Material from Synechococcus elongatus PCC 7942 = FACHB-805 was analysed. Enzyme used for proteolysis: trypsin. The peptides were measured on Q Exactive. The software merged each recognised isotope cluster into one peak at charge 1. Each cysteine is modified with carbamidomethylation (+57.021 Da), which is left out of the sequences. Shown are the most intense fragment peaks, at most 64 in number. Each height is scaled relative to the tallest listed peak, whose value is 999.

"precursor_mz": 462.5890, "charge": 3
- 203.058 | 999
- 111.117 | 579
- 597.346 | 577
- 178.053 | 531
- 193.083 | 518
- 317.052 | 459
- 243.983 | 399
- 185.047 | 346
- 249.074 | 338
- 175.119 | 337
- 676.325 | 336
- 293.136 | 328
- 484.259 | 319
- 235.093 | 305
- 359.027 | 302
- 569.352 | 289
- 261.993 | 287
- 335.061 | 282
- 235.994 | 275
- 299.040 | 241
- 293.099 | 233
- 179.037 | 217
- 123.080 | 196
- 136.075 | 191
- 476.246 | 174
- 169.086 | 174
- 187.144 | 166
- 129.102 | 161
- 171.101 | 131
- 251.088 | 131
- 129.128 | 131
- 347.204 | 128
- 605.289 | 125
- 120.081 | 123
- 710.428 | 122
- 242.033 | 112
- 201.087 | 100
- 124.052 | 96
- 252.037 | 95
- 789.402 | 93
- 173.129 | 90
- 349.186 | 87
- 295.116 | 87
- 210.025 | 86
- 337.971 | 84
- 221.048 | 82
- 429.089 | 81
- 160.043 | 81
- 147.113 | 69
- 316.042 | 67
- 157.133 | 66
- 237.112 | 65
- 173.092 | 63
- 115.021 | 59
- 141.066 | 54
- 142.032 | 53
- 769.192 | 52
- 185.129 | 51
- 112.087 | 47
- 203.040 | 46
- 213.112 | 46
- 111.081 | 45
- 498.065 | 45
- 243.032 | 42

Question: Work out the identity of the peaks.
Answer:
m/z 175.12: y1
m/z 347.20: y3
m/z 476.25: y4
m/z 605.29: y5
m/z 676.33: y6
m/z 789.40: y7
m/z 484.26: b5
m/z 597.35: b6
m/z 710.43: b7
m/z 569.35: a6
m/z 112.09: imm. R-NH3

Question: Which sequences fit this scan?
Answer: {"RQAAGIIAEEATR": 0.99}

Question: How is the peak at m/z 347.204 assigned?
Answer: What appears at m/z 347.204 is y3, namely the last 3 residues (ATR), charge 1+.

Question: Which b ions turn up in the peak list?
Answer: b5, b6 and b7.

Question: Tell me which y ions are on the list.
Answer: y1, y3, y4, y5, y6 and y7.